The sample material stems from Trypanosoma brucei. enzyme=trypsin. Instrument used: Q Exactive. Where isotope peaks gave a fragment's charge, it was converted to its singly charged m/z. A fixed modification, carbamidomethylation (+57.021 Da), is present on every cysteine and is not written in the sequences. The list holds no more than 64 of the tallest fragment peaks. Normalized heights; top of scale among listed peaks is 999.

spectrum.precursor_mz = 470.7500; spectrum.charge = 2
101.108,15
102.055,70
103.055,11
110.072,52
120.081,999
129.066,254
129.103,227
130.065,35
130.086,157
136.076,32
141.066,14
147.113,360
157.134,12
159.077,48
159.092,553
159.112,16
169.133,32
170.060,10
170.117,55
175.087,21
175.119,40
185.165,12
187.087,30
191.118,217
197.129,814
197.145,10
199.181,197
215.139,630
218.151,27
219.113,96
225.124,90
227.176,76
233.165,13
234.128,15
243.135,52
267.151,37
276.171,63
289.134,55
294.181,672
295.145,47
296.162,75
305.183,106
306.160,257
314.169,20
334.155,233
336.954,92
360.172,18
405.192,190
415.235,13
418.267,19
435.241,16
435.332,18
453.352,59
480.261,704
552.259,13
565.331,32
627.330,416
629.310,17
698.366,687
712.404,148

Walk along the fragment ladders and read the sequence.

The precursor ion at m/z 470.7500 carries charge 2+, so its neutral mass is 939.485 Da.

With water plus a proton (19.018) as the starting point, the y ladder from the C-terminus reads:
y1 147.113: +128.095 = K
y2 294.181: +147.068 = F
y3 480.261: +186.080 = W
y4 627.330: +147.069 = F
y5 698.366: +71.036 = A
Delta (MH+ - last y): 242.13 = a gap (could be E + L/I, or K + N, in either order)

Reading the b ions from the N-terminus, with a proton (1.007) as the start:
b2 243.135: +242.128 = a gap (could be E + L/I, or K + N, in either order)
b3 314.169: +71.034 = A

What the steps support is <gap 242.128>AFWFK; they leave the rest open.

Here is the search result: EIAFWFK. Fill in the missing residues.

Gap 242.128 -> EI (242.127)
Peptide mass: 939.485 Da (calculated).

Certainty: firm
Identified fragments: y1 at 147.11, y2 at 294.18, y3 at 480.26, y4 at 627.33, y5 at 698.37, b2 at 243.14, b3 at 314.17, y1-H2O at 129.10, y1-NH3 at 130.09, y2-H2O at 276.17, b2-H2O at 225.12, b3-H2O at 296.16, b5-H2O at 629.31, a1 at 102.06, a2 at 215.14, int. AF-CO at 191.12, int. AF at 219.11, int. FW-CO at 306.16, int. FW at 334.16, int. AFW at 405.19, int. AFWF at 552.26, immonium K at 101.11, immonium F at 120.08, immonium W at 159.09